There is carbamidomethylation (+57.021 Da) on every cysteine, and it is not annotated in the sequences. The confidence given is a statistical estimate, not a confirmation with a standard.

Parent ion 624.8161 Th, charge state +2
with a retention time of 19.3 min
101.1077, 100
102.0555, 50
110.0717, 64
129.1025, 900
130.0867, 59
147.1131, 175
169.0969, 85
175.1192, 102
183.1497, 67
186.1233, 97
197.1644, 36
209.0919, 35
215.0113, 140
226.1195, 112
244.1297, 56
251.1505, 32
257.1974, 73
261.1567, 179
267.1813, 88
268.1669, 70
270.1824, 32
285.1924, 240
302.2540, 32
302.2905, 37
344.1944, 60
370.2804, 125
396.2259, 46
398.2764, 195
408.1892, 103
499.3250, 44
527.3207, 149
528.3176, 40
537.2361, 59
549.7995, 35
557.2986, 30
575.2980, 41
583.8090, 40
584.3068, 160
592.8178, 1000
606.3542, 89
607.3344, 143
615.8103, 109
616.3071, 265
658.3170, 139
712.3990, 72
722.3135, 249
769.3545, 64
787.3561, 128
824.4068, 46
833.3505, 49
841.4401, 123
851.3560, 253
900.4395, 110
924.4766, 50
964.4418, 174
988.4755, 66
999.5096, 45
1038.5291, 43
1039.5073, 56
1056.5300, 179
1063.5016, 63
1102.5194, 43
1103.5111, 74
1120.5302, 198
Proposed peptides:
#1 KGVIEGQEM[+15.9949]NK [confident]
Mods: oxidation on M9
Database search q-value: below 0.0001
Protein: PSII 6.1 kDa protein (Esi_0476_0011, D7G2H7)
Precursor neutral mass: 1247.618 Da
Residues whose order the peaks leave open: G6-Q7
Peak identities:
101.1077, 100 "a1"
102.0555, 50 "E immonium"
110.0717, 64 "n/a"
129.1025, 900 "y1-H2O"
130.0867, 59 "y1-NH3"
147.1131, 175 "y1"
169.0969, 85 "b2-NH3"
175.1192, 102 "n/a"
183.1497, 67 "n/a"
186.1233, 97 "b2"
197.1644, 36 "n/a"
209.0919, 35 "n/a"
215.0113, 140 "n/a"
226.1195, 112 "n/a"
244.1297, 56 "y2-NH3"
251.1505, 32 "n/a"
257.1974, 73 "a3"
261.1567, 179 "y2"
267.1813, 88 "b3-H2O"
268.1669, 70 "b3-NH3"
270.1824, 32 "int(GVI)"
285.1924, 240 "b3"
302.2540, 32 "n/a"
302.2905, 37 "n/a"
344.1944, 60 "y3-CH4SO"
370.2804, 125 "a4"
396.2259, 46 "n/a"
398.2764, 195 "b4"
408.1892, 103 "y3"
499.3250, 44 "a5"
527.3207, 149 "b5"
528.3176, 40 "n/a"
537.2361, 59 "y4"
549.7995, 35 "n/a"
557.2986, 30 "n/a"
575.2980, 41 "n/a"
583.8090, 40 "n/a"
584.3068, 160 "n/a"
592.8178, 1000 "parent-CH4SO 2+"
606.3542, 89 "n/a"
607.3344, 143 "n/a"
615.8103, 109 "parent-H2O 2+"
616.3071, 265 "parent-NH3 2+"
658.3170, 139 "y6-CH4SO"
712.3990, 72 "b7"
722.3135, 249 "y6"
769.3545, 64 "n/a"
787.3561, 128 "y7-CH4SO"
824.4068, 46 "b8-NH3"
833.3505, 49 "y7-H2O"
841.4401, 123 "b8"
851.3560, 253 "y7"
900.4395, 110 "y8-CH4SO"
924.4766, 50 "b9-CH4SO"
964.4418, 174 "y8"
988.4755, 66 "b9"
999.5096, 45 "y9-CH4SO"
1038.5291, 43 "n/a"
1039.5073, 56 "n/a"
1056.5300, 179 "y10-CH4SO"
1063.5016, 63 "y9"
1102.5194, 43 "b10"
1103.5111, 74 "y10-NH3"
1120.5302, 198 "y10"

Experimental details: Sample source (organism): Ectocarpus siliculosus. Experimental condition: strain: Ec32; material: histones from isolated nuclei; extract: acid-extracted histones, SDS-PAGE gel band, protease digest. Cleavage enzyme: trypsin. Acquisition details: instrument Q Exactive HF-X, fragmentation HCD.